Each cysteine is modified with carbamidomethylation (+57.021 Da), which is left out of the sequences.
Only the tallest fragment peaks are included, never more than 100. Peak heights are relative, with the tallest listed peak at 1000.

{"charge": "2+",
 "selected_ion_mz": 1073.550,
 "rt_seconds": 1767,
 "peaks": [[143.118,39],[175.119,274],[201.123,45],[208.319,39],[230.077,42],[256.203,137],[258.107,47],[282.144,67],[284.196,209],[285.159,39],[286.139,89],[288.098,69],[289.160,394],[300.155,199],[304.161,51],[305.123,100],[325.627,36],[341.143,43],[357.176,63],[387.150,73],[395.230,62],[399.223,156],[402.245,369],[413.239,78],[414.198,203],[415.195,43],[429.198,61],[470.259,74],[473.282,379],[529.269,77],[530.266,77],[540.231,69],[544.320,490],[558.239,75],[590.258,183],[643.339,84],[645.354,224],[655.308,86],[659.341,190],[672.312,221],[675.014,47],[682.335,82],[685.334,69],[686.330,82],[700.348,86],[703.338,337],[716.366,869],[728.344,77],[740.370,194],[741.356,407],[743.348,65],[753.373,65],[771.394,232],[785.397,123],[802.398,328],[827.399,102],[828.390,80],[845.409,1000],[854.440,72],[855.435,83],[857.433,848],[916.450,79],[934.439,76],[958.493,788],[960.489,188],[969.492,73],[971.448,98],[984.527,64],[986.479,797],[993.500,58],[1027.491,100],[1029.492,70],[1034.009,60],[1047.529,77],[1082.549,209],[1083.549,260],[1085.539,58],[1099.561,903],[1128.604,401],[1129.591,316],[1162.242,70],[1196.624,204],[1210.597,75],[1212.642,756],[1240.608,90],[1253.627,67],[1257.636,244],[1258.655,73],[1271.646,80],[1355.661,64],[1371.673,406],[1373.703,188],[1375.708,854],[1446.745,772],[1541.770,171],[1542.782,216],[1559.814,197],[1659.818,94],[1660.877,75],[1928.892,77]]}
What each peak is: 175.119: y1 +R; 304.161: y2 +Q(deam); 645.354: y5 +VEL; 857.433: y7 +PD; 986.479: y8 +E; 1099.561: y9 +I; 1212.642: y10 +L; 1375.708: y11 +Y; 1446.745: y12 +A; 1559.814: y13 +L; 1660.877: y14 +T; 286.139: b3 +VEG; 357.176: b4 +A; 700.348: b7 +ETL; 771.394: b8 +A; 934.439: b9 +Y; 1047.529: b10 +L; 743.348: y6-NH3; 682.335: b7-H2O; 753.373: b8-H2O; 916.450: b9-H2O; 1271.646: b12-H2O; 201.123: a2; 258.107: internal EGA; 387.150: internal EGAE
Likeliest peptide: VEGAETLAYLIEPDVELQ(deam)R [very high]
Mods: deamidation on Q18
Calculated mass: 2145.0841 Da
Matched intensity: 35%
Backbone bonds with an ion: 13 of 18
Protein's organism: Homo sapiens

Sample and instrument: The sample analysed here came from Homo sapiens. Conditions of this sample: run type: fraction series; strain: Jurkat; material: cell lysate; extract: ubiquitinated peptides (COFRADIC enrichment); method: Q Exactive. Cleavage enzyme: trypsin. Fragmentation was carried out by HCD.